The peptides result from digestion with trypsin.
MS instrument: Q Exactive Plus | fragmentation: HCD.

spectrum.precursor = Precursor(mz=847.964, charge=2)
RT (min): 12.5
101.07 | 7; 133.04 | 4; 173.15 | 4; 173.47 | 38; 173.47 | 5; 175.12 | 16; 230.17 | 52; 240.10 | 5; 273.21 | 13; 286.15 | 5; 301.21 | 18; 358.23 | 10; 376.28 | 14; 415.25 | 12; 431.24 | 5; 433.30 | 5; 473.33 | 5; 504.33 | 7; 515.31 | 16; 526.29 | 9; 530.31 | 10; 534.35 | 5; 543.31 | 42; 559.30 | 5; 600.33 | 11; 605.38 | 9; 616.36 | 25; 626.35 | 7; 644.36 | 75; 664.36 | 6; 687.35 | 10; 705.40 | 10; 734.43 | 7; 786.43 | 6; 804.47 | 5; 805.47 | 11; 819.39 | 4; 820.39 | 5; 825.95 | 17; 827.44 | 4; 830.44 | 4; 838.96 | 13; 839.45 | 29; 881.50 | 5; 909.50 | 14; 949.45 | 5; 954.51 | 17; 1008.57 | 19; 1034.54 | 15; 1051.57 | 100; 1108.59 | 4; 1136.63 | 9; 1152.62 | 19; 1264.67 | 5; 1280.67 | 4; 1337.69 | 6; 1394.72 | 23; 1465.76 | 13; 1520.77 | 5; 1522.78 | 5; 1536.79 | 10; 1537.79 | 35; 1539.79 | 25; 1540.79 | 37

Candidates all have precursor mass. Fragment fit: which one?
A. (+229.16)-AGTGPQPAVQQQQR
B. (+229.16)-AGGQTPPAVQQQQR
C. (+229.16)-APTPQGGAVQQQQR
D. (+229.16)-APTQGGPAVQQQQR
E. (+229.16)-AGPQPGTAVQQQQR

B, i.e. (+229.16)-AGGQTPPAVQQQQR.

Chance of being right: 0.99
Fragment annotation: 101.07 is immonium Q; 175.12 is y1; 230.17 is cleaved tag; 273.21 is a1; 286.15 is y2-NH3; 301.21 is b1; 358.23 is b2; 415.25 is b3; 431.24 is y3; 515.31 is a4; 526.29 is y9++; 543.31 is b4; 559.30 is y4; 616.36 is a5; 626.35 is b5-H2O; 644.36 is b5; 687.35 is y5; 786.43 is y6; 838.96 is precursor-H2O++; 839.45 is precursor-NH3++; 881.50 is a8; 909.50 is b8; 954.51 is y8; 1008.57 is b9; 1034.54 is y9-NH3; 1051.57 is y9; 1136.63 is b10; 1152.62 is y10; 1280.67 is y11; 1337.69 is y12; 1394.72 is y13